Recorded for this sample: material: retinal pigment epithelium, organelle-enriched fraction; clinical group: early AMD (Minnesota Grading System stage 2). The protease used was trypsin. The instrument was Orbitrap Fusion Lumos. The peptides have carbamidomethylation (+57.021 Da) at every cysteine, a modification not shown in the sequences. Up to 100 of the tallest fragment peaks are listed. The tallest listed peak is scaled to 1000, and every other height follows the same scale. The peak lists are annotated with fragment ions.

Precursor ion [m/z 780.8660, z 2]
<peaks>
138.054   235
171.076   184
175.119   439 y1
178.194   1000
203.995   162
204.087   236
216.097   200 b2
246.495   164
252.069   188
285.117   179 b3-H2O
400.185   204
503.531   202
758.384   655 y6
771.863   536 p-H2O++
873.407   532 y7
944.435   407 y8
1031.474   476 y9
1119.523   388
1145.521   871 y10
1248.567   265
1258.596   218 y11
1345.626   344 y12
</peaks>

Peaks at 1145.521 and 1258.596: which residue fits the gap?
The residue mass of leucine or isoleucine (L/I) is 113.084, which matches the gap of 113.075.

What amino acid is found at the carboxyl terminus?
Arginine, i.e. R.

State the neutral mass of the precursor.
1559.717 Da [(m/z − 1.00728) × 2].

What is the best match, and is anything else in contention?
{"QSSINSADGYSLYR": "99%"}

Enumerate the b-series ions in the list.
b2.

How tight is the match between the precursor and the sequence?
The mass error is -2.7 ppm, as the calculated m/z is 780.8681.